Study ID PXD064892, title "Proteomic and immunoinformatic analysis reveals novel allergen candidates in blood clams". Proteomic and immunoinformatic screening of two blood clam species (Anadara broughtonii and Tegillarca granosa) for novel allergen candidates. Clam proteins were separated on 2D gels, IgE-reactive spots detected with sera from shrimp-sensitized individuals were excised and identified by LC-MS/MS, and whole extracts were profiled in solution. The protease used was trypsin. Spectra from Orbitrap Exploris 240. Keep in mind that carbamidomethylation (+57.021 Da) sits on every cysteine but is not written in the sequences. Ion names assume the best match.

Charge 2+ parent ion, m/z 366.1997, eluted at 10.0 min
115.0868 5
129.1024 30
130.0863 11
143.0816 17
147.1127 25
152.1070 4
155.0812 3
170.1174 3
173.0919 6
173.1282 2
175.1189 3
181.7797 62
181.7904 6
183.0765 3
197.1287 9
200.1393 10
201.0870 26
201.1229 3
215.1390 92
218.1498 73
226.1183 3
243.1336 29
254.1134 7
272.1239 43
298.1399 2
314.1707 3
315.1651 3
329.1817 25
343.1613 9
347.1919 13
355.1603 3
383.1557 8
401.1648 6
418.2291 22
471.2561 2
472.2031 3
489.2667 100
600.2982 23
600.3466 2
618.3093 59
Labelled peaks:
115.0868: internal-AA-CO
129.1024: y1-H2O
130.0863: y1-NH3
143.0816: internal-AA
147.1127: y1
173.0919: internal-EA-CO
183.0765: internal-EA-H2O
200.1393: y2-H2O
201.0870: internal-EA
201.1229: y2-NH3
215.1390: a2
218.1498: y2
243.1336: b2
254.1134: internal-EAA-H2O
272.1239: internal-EAA
314.1707: b3
329.1817: y3-H2O
343.1613: internal-AAEA
347.1919: y3
401.1648: internal-EAAE
418.2291: y4
471.2561: y5-H2O
489.2667: y5
600.2982: y6-H2O
618.3093: y6
Proposed peptide: LEAAEAK
Estimated probability: 0.99
Other contenders: n/a
Mods: none; Molecular formula: C31H54N8O12; Mass error: -1.7 ppm; Backbone bonds with an ion: 6 of 6; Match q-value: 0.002; Observed mass: 730.385 Da